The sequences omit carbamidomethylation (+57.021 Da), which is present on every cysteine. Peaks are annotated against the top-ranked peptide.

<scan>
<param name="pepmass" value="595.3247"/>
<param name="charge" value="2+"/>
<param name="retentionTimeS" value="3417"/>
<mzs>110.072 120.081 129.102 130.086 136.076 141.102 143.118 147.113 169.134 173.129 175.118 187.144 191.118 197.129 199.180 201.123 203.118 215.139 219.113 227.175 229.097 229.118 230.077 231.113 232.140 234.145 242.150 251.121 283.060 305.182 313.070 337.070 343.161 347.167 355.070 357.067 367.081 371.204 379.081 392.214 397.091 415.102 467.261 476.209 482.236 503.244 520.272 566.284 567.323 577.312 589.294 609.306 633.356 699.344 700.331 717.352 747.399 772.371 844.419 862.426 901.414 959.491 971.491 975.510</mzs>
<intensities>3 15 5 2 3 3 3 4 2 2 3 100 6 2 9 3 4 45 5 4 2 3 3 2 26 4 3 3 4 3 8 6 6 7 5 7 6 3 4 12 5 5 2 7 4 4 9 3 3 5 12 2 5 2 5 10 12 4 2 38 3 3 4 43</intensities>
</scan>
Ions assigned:
147.113	y1
234.145	y2
305.182	y3
392.214	y4
520.272	y5
633.356	y6
747.399	y7
862.426	y8
975.510	y9
215.139	b2
129.102	y1-H2O
130.086	y1-NH3
503.244	y5-NH3
844.419	y8-H2O
197.129	b2-H2O
187.144	a2
199.180	internal LI-CO
201.123	internal ID-CO
227.175	internal LI
229.118	internal ID
230.077	internal DN
242.150	internal LQ
343.161	internal IDN
First choice: TLIDNLQSASK [0.99]
Chemical formula: C50H88N14O19
Calculated monoisotopic mass: 1188.6350 Da
Intensity explained: 60%
Backbone bonds with an ion: 9 of 10
Stretches of unproven order: T1-L2

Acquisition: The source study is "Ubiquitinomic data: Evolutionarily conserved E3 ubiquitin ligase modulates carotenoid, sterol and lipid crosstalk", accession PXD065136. The specimen is from Phaffia rhodozyma. Conditions of this sample: strain: CBS 6938; material: cells; time: 12 h culture; extract: K-ε-GG ubiquitin remnant peptide enrichment. The protease here was trypsin. Data were collected with HCD fragmentation on Q Exactive HF-X.